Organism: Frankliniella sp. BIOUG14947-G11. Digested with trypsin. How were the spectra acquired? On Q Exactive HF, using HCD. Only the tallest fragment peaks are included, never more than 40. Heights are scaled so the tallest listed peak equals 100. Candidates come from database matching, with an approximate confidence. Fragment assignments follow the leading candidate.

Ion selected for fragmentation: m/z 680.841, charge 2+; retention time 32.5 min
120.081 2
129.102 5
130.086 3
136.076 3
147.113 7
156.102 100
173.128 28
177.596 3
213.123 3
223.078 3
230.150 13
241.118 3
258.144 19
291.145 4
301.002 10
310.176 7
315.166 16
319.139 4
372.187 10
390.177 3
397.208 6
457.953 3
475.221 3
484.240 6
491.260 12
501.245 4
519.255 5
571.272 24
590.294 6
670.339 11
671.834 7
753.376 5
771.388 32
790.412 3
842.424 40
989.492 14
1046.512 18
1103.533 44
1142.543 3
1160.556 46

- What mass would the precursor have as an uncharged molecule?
  Multiplying (m/z − 1.00728) by 2 gives a neutral mass of 1359.667 Da.

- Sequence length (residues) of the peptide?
  13 amino acid residues.

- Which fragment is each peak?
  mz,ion
147.11,y1 +K
310.18,y2 +Y
397.21,y3 +S
484.24,y4 +S
571.27,y5 +S
670.34,y6 +V
771.39,y7 +T
842.42,y8 +A
989.49,y9 +F
1046.51,y10 +G
1103.53,y11 +G
1160.56,y12 +G
258.14,b2 +K[Lactyl]G
315.17,b3 +G
372.19,b4 +G
519.26,b5 +F
590.29,b6 +A
790.41,b8 +TV
129.10,y1-H2O
130.09,y1-NH3
753.38,y7-H2O
1142.54,y12-H2O
241.12,b2-NH3
501.25,b5-H2O
173.13,a1
230.15,a2
491.26,a5
671.83,precursor-H2O^2
319.14,GGGF internal
120.08,imm F
136.08,imm Y

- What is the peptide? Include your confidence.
  K[Lactyl]GGGFATVSSSYK
Assignment confidence: fairly confident, 90%
Not ruled out: none

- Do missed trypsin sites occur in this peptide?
  Missed sites: 0.